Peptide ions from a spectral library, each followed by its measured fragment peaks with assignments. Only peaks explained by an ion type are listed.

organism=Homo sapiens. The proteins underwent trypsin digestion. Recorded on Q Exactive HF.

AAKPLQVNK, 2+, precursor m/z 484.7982
(115.087 4) (a2)
(129.102 100) (y1-H2O)
(130.086 6) (y1-NH3)
(147.112 6) (y1)
(261.155 5) (y2)
(339.205 19) (int PLQ)
(360.225 4) (y3)
(413.758 3) (y7 2+)
(438.272 5) (int PLQV)
(488.281 3) (y4)
(601.367 3) (y5)
(698.419 31) (y6)
P(correct): 99%

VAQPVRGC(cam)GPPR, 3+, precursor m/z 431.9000
(101.072 26) (immonium Q)
(143.118 20) (a2)
(158.093 2) (y1-NH3)
(169.135 4) (int PV-CO)
(171.112 15) (b2)
(175.119 29) (y1)
(197.130 3) (int PV)
(200.105 3) (int AQ)
(255.144 3) (y2-NH3)
(299.173 3) (b3)
(400.203 5) (y7 2+)
(426.245 10) (y4)
(449.735 6) (y8 2+)
(454.725 3) (b9-NH3 2+)
(489.749 14) (y9-NH3 2+)
(498.265 100) (y9 2+)
(562.294 29) (y10 2+)
(589.294 4) (y11-NH3 2+)
(597.809 39) (y11 2+)
(627.302 4) (int PVRGC(cam)G)
(643.298 6) (y6)
(978.482 10) (y9-NH3)
P(correct): 99%

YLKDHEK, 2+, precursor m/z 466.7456
(102.055 3) (immonium E)
(110.072 5) (immonium H)
(129.102 35) (y1-H2O)
(130.087 9) (y1-NH3)
(136.076 100) (immonium Y)
(147.113 10) (y1)
(242.186 2) (int LK)
(249.099 2) (int HE-H2O)
(249.160 44) (a2)
(253.093 7) (int DH)
(258.144 6) (y2-H2O)
(267.108 8) (int HE)
(276.155 5) (y2)
(277.154 4) (b2)
(320.159 2) (y5-NH3 2+)
(328.671 2) (y5 2+)
(364.126 1) (int DHE-H2O)
(376.208 2) (y6-H2O 2+)
(381.187 6) (int KDH)
(382.136 7) (int DHE)
(385.214 7) (y6 2+)
(395.203 3) (y3-H2O)
(413.214 17) (y3)
(457.739 2) (prec-H2O 2+)
(458.237 2) (prec-NH3 2+)
(494.273 1) (int LKDH)
(510.230 11) (y4-H2O)
(520.279 2) (b4)
(528.241 15) (y4)
(638.326 9) (y5-H2O)
(656.336 32) (y5)
(751.407 2) (y6-H2O)
(769.423 13) (y6)
(786.377 2) (b6)
P(correct): 99%